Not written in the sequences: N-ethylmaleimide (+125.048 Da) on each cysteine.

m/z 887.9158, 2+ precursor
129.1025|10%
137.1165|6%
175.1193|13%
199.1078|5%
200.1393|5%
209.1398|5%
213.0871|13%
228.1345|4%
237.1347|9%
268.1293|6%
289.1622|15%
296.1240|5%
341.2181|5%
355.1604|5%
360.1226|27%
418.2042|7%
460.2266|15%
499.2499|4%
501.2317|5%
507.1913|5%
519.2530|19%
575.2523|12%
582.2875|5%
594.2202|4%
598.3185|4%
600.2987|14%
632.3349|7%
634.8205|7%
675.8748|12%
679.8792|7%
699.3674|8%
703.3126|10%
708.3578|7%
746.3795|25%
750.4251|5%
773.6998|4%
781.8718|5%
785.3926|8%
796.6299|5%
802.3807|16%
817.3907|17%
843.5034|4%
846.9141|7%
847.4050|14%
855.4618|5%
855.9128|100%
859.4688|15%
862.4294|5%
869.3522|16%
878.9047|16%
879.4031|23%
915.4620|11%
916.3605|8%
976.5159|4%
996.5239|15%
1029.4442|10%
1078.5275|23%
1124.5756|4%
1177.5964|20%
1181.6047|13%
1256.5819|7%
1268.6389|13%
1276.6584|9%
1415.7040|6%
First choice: (+26.02)-DAM(+15.99)FSGQHINITENR
Est. probability: 85%
Not ruled out: another sequence or form (confidence 15%)
Mods: an acetaldehyde adduct on the N-terminus and oxidation on M3
Precursor mass error: +3.7 ppm
Share of listed intensity explained: 59%
Cleavages seen: 14 of 14
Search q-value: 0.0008
Source protein: Glucose-6-phosphate isomerase (Pgi, P52029)
Location: 87-101
Observed mass: 1773.817 Da
Order not shown by the fragments: none
Matched peaks:
| m/z | ion |
|---|---|
| 175.1193 | y1 |
| 200.1393 | internal IN-CO |
| 213.0871 | b2 |
| 228.1345 | internal IN |
| 289.1622 | y2 |
| 296.1240 | b3-CH4SO |
| 341.2181 | internal INI |
| 360.1226 | b3 |
| 418.2042 | y3 |
| 507.1913 | b4 |
| 519.2530 | y4 |
| 594.2202 | b5 |
| 632.3349 | y5 |
| 634.8205 | y11 2+ |
| 708.3578 | y12 2+ |
| 746.3795 | y6 |
| 781.8718 | y13 2+ |
| 785.3926 | y14-CH4SO 2+ |
| 817.3907 | y14 2+ |
| 855.9128 | precursor-CH4SO 2+ |
| 859.4688 | y7 |
| 878.9047 | precursor-H2O 2+ |
| 879.4031 | precursor-NH3 2+ |
| 916.3605 | b8 |
| 996.5239 | y8 |
| 1029.4442 | b9 |
| 1124.5756 | y9 |
| 1181.6047 | y10 |
| 1256.5819 | b11 |
| 1268.6389 | y11 |
| 1415.7040 | y12 |

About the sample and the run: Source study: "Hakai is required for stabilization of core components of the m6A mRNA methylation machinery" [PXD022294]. This sample is of Drosophila melanogaster origin. Sample conditions: strain: S2R+; material: cells; silac mix: Hakai knockdown (heavy) vs lacZ control knockdown (light), forward. Proteins were subjected to digestion with trypsin. Instrument used: Q Exactive Plus. Fragmentation used: HCD.